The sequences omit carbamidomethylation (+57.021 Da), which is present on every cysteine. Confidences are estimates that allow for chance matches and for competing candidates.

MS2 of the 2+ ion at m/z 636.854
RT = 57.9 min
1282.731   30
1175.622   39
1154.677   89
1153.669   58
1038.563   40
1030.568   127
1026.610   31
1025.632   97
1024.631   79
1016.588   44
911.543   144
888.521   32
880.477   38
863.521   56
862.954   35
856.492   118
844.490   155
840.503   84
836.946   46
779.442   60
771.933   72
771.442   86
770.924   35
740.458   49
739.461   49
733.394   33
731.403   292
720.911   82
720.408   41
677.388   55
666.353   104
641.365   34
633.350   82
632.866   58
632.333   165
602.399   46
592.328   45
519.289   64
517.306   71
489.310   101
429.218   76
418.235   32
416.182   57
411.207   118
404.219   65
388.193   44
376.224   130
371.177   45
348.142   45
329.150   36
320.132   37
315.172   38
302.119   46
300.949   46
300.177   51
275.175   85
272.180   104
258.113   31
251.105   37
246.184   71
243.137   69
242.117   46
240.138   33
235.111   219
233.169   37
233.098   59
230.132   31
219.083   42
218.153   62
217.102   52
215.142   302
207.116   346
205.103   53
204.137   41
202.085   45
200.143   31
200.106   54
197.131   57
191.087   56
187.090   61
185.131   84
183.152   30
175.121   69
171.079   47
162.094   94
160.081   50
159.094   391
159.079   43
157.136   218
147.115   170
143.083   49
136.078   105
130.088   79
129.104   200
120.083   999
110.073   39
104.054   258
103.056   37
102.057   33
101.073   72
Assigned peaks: a1 (102.06), y1-H2O (129.10), y1-NH3 (130.09), y1 (147.12), imm. W (159.09), y2 (204.14), a2 (215.14), b2 (243.14), int(EAG) (258.11), y3 (275.18), y4 (404.22), b3-H2O (411.21), b3 (429.22), y5 (517.31), y6 (632.33), y7 (731.40), y8 (844.49), y9 (1030.57)
Ranked matches:
1. EIWLVDIEAGK: 0.99
PTMs: none
Calculated mass: 1271.6762 Da
Matched intensity: 28%
Backbone bonds with an ion: 9 of 10
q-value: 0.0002
Organism: Carnobacterium maltaromaticum
Looks chimeric with: FSMTSAQEIATHILGTAK [z=3] - y2 (218.15), b2 (235.11), y4 (376.22), y5 (489.31), y6 (602.40), y7 (739.46), y8 (840.50), y9 (911.54), y10 (1024.63), y11 (1153.67)

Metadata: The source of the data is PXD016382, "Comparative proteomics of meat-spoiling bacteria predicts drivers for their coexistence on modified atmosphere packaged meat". Experimental condition: material: bacterial cells; medium: meat simulation medium; time: exponential growth phase. The sample was digested using trypsin. Instrument: Q Exactive HF-X (fragmentation by HCD).